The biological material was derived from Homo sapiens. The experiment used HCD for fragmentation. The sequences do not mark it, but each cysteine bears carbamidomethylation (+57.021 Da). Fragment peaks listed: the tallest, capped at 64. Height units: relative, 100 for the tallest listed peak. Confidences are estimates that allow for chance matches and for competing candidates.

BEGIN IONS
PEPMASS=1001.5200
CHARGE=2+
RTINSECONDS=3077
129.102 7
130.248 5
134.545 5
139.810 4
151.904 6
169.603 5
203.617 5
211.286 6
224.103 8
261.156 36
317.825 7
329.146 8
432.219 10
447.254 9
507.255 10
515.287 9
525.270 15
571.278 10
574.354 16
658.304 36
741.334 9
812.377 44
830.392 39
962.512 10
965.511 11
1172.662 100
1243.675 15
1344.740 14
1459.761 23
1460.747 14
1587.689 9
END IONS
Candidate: SPGSTIDTAPLSSVDSLINK (90%)
Modifications: none | Molecular formula: C85H144N22O33 | Mass error: -0.6 ppm | Order taken from the database: S1-S4, T5-I6, P10-L11, S12-D15, S16-I18, N19-K20
Explained peaks:
y11	1172.662
b9-H2O	812.377
b9	830.392
b7	658.304
y2	261.156
y14	1459.761
y5	574.354
y12	1243.675
b6-H2O	525.270
y13	1344.740
y9	962.512
b8-H2O	741.334
b3-H2O	224.103
b4	329.146
y1-H2O	129.102